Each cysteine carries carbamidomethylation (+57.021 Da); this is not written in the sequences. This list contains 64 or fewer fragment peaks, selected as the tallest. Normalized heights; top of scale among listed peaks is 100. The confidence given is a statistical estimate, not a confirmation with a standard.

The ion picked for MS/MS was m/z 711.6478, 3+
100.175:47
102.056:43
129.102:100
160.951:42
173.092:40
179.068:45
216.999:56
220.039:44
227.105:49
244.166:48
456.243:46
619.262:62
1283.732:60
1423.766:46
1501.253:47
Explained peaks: no assignments
Plausible peptides: not identified
Precursor neutral mass: 2131.922 Da

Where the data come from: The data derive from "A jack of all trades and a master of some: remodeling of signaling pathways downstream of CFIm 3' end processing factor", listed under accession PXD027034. The sample derives from Homo sapiens. Sample conditions: material: cultured cells (cell line). Data were collected on Q Exactive HF.